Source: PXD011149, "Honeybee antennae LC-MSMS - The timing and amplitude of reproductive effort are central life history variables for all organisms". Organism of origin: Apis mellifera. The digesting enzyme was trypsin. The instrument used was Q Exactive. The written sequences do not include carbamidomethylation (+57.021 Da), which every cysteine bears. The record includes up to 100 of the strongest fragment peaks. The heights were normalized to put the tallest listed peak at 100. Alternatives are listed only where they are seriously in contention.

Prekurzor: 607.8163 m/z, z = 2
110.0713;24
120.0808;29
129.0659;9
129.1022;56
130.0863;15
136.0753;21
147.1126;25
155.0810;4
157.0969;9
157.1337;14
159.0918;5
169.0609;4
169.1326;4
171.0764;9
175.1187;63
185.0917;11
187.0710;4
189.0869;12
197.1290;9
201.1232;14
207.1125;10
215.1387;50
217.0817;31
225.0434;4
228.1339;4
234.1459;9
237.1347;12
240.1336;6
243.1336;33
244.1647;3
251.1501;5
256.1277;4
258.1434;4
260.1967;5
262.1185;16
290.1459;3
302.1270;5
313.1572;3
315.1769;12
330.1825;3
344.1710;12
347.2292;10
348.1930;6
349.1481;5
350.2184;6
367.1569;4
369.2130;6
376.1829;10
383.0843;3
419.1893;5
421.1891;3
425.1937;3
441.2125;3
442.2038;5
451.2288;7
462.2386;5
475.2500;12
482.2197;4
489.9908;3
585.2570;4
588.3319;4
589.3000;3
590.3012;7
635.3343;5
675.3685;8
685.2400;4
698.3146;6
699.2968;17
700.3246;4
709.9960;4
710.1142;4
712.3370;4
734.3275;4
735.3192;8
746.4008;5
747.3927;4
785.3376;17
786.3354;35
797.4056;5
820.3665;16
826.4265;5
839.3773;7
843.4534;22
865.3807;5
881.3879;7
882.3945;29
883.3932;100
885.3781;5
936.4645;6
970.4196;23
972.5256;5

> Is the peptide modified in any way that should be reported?
Nope.

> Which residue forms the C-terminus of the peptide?
Lysine, i.e. K.

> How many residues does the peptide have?
Number of residues: 11.

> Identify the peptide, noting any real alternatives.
{"IEEPASLVNDK": 0.99}

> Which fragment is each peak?
y1-H2O: 129.10
a2: 215.14
b2: 243.13
y1: 147.11
y8: 843.45
y1-NH3: 130.09
y4: 475.25
y3: 376.18
y6: 675.37
b9-NH3: 936.46
y8-NH3: 826.43
y7: 746.40
y5: 588.33

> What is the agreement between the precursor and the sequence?
Expected m/z 607.8168; deviation -0.8 ppm.

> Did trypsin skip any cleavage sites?
Zero missed sites.